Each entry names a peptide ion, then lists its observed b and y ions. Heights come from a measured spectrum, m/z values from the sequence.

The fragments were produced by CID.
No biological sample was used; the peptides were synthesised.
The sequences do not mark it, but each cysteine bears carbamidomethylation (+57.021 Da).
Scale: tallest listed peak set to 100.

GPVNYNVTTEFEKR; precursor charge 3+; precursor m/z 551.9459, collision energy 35
254.15  5 "b3"
303.21  5 "y2"
368.19  3 "b4"
405.21  2 "y6 2+"
455.74  5 "y7 2+"
505.27  4 "y8 2+"
531.26  4 "b5"
562.29  5 "y9 2+"
579.32  3 "y4"
643.82  31 "y10 2+"
645.30  3 "b6"
700.84  100 "y11 2+"
708.37  2 "y5"
744.37  2 "b7"
750.38  63 "y12 2+"
809.42  3 "y6"
910.46  3 "y7"

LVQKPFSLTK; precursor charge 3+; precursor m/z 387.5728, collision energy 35
147.11  3 "y1"
213.16  28 "b2"
341.22  1 "b3"
346.70  1 "y6 2+"
361.24  1 "y3"
410.75  6 "y7 2+"
448.28  3 "y4"
457.28  3 "b8 2+"
469.31  4 "b4"
474.78  100 "y8 2+"
507.80  15 "b9 2+"
524.31  44 "y9 2+"
692.40  8 "y6"

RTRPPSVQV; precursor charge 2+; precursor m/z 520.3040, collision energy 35
246.14  2 "y2"
258.16  1 "b2"
348.20  4 "b6 2+"
397.74  10 "b7 2+"
414.26  11 "b3"
432.25  4 "y4"
442.25  2 "y8 2+"
461.76  50 "b8 2+"
511.31  100 "b4"
626.35  25 "y6"
782.45  2 "y7"
794.46  1 "b7"
883.50  6 "y8"

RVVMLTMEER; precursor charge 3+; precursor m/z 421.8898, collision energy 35
217.11  1 "y3 2+"
282.63  5 "y4 2+"
300.19  2 "b5 2+"
304.16  2 "y2"
333.15  9 "y5 2+"
350.71  11 "b6 2+"
355.25  1 "b3"
389.69  2 "y6 2+"
416.23  100 "b7 2+"
433.20  8 "y3"
480.75  2 "b8 2+"
486.29  4 "b4"
564.24  7 "y4"
599.37  6 "b5"
665.29  4 "y5"
700.42  3 "b6"